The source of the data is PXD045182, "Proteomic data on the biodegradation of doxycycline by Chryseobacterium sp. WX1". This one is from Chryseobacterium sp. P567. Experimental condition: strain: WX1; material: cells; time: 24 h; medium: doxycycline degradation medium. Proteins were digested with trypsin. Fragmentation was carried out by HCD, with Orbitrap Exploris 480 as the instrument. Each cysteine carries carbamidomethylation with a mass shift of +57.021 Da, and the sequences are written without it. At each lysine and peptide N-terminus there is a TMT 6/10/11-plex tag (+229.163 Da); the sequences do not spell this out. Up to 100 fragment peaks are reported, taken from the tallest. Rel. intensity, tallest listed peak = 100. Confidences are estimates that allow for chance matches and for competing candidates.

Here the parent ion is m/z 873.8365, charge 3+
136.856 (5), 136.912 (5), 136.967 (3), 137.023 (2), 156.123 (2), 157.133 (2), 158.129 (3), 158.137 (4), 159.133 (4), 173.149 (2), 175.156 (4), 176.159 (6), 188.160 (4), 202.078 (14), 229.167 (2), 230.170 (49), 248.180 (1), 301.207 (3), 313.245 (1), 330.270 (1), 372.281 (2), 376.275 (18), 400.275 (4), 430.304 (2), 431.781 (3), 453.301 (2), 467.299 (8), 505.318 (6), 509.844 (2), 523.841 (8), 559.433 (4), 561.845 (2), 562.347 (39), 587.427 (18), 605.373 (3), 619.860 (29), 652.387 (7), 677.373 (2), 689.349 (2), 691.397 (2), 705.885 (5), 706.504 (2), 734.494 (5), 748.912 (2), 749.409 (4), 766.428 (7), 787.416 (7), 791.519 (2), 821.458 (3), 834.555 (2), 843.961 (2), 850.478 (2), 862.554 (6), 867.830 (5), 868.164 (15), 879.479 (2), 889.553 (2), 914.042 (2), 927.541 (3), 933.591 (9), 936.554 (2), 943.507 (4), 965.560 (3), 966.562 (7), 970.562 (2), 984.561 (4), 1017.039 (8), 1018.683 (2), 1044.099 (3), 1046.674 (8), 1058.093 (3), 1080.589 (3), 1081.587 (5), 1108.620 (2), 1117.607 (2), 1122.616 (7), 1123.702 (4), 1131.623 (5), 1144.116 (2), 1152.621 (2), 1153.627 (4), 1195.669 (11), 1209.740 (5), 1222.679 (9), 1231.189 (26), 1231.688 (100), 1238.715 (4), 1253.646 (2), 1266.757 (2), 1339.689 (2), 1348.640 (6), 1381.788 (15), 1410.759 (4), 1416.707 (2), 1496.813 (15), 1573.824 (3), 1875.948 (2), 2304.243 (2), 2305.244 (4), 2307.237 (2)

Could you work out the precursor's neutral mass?
2618.488 Da, which is the difference m/z − 1.00728 multiplied by 3.

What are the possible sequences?
KFGAAIYGDDKNFEK
Probability: 99%

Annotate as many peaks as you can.
- 376.28: y(1)
- 505.32: y(2)
- 652.39: y(3)
- 766.43: y(4)
- 562.35: y(5)++
- 1238.72: y(6)
- 619.86: y(6)++
- 677.37: y(7)++
- 1410.76: y(8)
- 705.89: y(8)++
- 1573.82: y(9)
- 787.42: y(9)++
- 843.96: y(10)++
- 879.48: y(11)++
- 943.51: y(13)++
- 1017.04: y(14)++
- 587.43: b(1)
- 734.49: b(2)
- 791.52: b(3)
- 862.55: b(4)
- 431.78: b(4)++
- 933.59: b(5)
- 467.30: b(5)++
- 1046.67: b(6)
- 523.84: b(6)++
- 1209.74: b(7)
- 605.37: b(7)++
- 1266.76: b(8)
- 1381.79: b(9)
- 691.40: b(9)++
- 1496.81: b(10)
- 748.91: b(10)++
- 927.54: b(11)++
- 984.56: b(12)++
- 1058.09: b(13)++
- 1122.62: b(14)++
- 749.41: y(4)-NH3
- 559.43: a(1)
- 706.50: a(2)
- 834.56: a(4)
- 1018.68: a(6)
- 867.83: prec-H2O+++
- 868.16: prec-NH3+++
- 230.17: intact tag

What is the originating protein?
Small ribosomal subunit protein uS4 (rpsD, A0A411DNE1, Chryseobacterium indologenes), residues 14 to 28; it is shared, with other genes numbering 1.